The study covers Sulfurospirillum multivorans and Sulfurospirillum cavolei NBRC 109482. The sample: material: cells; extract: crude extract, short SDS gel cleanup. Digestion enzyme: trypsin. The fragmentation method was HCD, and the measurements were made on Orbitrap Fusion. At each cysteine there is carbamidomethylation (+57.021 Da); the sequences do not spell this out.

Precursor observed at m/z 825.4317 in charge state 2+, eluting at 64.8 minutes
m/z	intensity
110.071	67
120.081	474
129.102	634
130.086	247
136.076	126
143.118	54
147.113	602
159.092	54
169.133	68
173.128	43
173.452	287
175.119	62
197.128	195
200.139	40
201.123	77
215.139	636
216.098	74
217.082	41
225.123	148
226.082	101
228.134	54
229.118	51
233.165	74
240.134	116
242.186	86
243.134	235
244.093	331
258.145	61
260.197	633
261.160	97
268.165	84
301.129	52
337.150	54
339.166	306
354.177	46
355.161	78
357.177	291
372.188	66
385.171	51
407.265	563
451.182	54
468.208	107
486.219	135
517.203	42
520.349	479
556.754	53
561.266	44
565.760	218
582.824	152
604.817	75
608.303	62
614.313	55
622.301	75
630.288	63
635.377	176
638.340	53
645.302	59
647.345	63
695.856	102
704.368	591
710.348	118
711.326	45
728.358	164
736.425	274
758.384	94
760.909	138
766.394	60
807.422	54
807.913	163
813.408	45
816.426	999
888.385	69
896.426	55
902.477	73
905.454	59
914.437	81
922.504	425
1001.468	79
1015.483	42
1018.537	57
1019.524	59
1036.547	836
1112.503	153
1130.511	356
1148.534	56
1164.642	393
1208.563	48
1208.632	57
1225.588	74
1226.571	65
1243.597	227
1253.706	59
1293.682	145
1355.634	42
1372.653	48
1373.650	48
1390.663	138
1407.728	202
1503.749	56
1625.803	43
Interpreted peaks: Imm-F = 120.081 | y1-H2O = 129.102 | y1-NH3 = 130.086 | y1 = 147.113 | Imm-W = 159.092 | int. IN-CO = 200.139 | int. DI-CO = 201.123 | a2 = 215.139 | int. NE-CO = 216.098 | int. TD = 217.082 | b2-H2O = 225.123 | int. NE-H2O = 226.082 | int. IN = 228.134 | int. DI = 229.118 | int. IF-CO = 233.165 | int. EK-H2O = 240.134 | y2-H2O = 242.186 | b2 = 243.134 | int. NE = 244.093 | int. EK = 258.145 | y2 = 260.197 | int. IF = 261.160 | int. NW = 301.129 | b3-H2O = 339.166 | int. NEK-H2O = 354.177 | b3 = 357.177 | int. NEK = 372.188 | y3 = 407.265 | b4-H2O = 468.208 | b4 = 486.219 | int. NWTD = 517.203 | y4 = 520.349 | b9-H2O^2 = 556.754 | b9^2 = 565.760 | y9^2 = 582.824 | b5 = 614.313 | b10^2 = 622.301 | y5 = 635.377 | y10-H2O^2 = 638.340 | y10^2 = 647.345 | y11-NH3^2 = 695.856 | y11^2 = 704.368 | b6-H2O = 710.348 | b6-NH3 = 711.326 | b6 = 728.358 | y6 = 736.425 | y12^2 = 760.909 | precursor-H2O^2 = 816.426 | b7-H2O = 896.426 | b7 = 914.437 | y7 = 922.504 | b8 = 1015.483 | y8-H2O = 1018.537 | y8-NH3 = 1019.524 | y8 = 1036.547 | b9-H2O = 1112.503 | b9 = 1130.511 | y9 = 1164.642 | b10-H2O = 1225.588 | b10-NH3 = 1226.571 | b10 = 1243.597 | y10 = 1293.682 | b11-H2O = 1372.653 | b11-NH3 = 1373.650 | b11 = 1390.663 | y11 = 1407.728 | b12 = 1503.749
Best match: EINEKNWTDIFLK
How sure: firm
Theoretical neutral mass: 1648.8461 Da
Mass error: +1.7 ppm
Explained intensity: 84%
Bonds covered: 12 of 12
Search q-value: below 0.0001
Source protein: Extracellular solute-binding protein, family 1 (SMUL_2868, A0AA86ANI4)
Residues: 114-126
Taxon: Sulfurospirillum multivorans
Neutral mass: 1648.849 Da
Residues whose order the peaks leave open: none